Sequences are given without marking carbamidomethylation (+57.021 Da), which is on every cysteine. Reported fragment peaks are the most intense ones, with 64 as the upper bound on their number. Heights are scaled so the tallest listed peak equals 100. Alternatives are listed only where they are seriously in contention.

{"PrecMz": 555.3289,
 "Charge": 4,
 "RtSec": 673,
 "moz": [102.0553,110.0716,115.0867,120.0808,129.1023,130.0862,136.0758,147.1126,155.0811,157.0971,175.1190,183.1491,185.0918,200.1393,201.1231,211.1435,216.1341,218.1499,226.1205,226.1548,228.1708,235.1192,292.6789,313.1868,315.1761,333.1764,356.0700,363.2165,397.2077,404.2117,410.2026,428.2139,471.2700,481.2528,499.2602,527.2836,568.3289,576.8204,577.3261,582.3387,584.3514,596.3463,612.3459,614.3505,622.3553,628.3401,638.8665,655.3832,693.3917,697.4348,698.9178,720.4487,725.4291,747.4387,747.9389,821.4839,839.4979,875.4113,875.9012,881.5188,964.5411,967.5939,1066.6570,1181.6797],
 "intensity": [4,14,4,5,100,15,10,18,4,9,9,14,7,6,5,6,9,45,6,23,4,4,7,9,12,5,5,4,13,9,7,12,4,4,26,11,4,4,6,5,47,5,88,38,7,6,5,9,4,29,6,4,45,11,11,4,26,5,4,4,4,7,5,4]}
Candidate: SARPSILPSKDVKPKPIADAK
Reliability: 99%
PTMs: none
Chemical formula: C99H172N28O29
Monoisotopic mass: 2217.2845 Da
Error: +0.9 ppm
Matched intensity: 84%
Bond coverage: 14 of 20
Protein match: Microtubule-associated protein 4 (MAP4, P27816)
Precursor neutral mass: 2217.286 Da
Identified fragments: y1 (147.1126), y2 (218.1499), y3 (333.1764), y4 (404.2117), y6 (614.3505), y8 (839.4979), y9 (967.5939), y10 (1066.6570), y11 (1181.6797), y13^2 (698.9178), y14^2 (747.4387), b3 (315.1761), b5 (499.2602), b6 (612.3459), b7 (725.4291), b7^2 (363.2165), b11^2 (576.8204), y1-H2O (129.1023), y1-NH3 (130.0862), y2-H2O (200.1393), y2-NH3 (201.1231), y6-H2O (596.3463), y8-H2O (821.4839), y11-H2O^2 (582.3387), b5-H2O (481.2528), a5 (471.2700), a6 (584.3514), a7 (697.4348), internal PS-CO (157.0971), internal LP-CO (183.1491), internal PS (185.0918), internal LP (211.1435), internal SK (216.1341), internal KP (226.1548), internal VK (228.1708), internal PSK (313.1868), internal PIAD (397.2077), internal PSKD (428.2139), internal PSKDV (527.2836), internal PKPIAD (622.3553), y14^2 iso1 (747.9389)

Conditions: Taxon: Homo sapiens. Sample details: material: primary fibroblasts; treatment: untreated control; extract: nuclear protein fraction; method: LC-MS/MS Q Exactive, data-dependent, label-free. MS2 fragmentation method: HCD.